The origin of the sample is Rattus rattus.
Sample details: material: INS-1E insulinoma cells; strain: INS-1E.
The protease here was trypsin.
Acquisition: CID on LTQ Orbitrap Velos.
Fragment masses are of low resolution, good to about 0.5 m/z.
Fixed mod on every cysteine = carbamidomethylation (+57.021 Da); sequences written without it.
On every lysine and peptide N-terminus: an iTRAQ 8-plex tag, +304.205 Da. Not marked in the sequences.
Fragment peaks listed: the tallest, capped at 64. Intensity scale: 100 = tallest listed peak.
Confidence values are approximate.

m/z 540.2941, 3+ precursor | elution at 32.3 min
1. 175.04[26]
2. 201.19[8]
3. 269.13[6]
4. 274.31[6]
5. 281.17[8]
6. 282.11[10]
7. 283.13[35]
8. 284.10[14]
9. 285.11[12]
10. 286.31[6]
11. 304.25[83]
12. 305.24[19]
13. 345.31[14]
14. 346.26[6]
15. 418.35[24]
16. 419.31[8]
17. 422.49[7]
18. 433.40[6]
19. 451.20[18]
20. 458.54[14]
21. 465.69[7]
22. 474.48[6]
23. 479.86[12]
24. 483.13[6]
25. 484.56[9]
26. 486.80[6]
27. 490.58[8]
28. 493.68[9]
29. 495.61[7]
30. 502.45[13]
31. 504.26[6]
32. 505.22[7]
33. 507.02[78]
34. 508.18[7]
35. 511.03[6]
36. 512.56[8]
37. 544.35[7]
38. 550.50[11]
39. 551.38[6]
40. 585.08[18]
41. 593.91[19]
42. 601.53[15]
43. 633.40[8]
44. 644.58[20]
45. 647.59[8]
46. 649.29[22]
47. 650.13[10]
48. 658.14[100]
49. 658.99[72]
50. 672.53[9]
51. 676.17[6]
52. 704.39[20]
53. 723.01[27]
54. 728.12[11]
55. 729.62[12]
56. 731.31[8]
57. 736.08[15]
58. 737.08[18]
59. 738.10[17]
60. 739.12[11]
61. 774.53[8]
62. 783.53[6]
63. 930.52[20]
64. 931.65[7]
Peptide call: IDRPEAISEER
Assignment confidence: confident, 99%
Not ruled out: none close
Chemical formula: C61[13C]7H115N20[15N]O24
Precursor error: -1.5 ppm
Backbone bonds with an ion: 8 of 10
Protein: Small COPII coat GTPase SAR1B (Sar1b, Q5HZY2)
Residues: 136-146
Observed mass: 1617.860 Da
Order not shown by the fragments: D2-R3, P4-E5
Ion assignments:
175.04 y1
304.25 y2
345.31 b3(2+)
418.35 b1
419.31 b1 M+1
458.54 b5(2+)
465.69 y8(2+)
493.68 b6(2+)
550.50 b7(2+)
585.08 b8-H2O(2+)
593.91 b8(2+)
601.53 y10(2+)
633.40 y5
658.14 b9(2+)
672.53 b3-NH3
704.39 y6
723.01 b10(2+)
930.52 y8
931.65 y8 M+1